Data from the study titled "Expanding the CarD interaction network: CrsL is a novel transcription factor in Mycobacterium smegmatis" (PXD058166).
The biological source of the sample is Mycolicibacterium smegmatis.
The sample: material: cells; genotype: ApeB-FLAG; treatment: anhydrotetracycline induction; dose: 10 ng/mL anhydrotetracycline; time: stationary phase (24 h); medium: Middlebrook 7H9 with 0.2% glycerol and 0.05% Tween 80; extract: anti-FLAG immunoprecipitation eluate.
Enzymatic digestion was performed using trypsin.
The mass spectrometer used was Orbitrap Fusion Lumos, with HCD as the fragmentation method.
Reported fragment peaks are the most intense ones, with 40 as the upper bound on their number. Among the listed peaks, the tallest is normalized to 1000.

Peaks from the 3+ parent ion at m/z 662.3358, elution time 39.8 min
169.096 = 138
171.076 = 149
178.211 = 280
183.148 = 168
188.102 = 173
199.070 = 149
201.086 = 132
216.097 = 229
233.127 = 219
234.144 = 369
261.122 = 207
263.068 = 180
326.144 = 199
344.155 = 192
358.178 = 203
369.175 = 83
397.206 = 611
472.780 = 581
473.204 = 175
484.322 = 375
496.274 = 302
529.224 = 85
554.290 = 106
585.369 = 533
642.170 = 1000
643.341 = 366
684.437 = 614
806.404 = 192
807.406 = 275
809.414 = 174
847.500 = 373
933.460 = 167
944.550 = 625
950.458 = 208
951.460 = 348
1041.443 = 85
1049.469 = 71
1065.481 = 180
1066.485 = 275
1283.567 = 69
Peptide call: AEPAPAASSDGSPYVTPLVR
Match probability: 90%
Mods: none
Error: -2.3 ppm
Bond coverage: 7 of 19
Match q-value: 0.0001
Source protein: Dihydrolipoamide acetyltransferase component of pyruvate dehydrogenase complex (sucB, I7GD73)
Taxon: Mycolicibacterium smegmatis
Observed mass: 1983.986 Da
Residues whose order the peaks leave open: A1-E2, P3-A4, P5-S12, P17-R20
Assigned peaks: y8 944.550, y6 684.437, y8^2+ 472.780, y5 585.369, y4 484.322, y7 847.500, b2 201.086, internal PAASSD 529.224, b12 1041.443, b4 369.175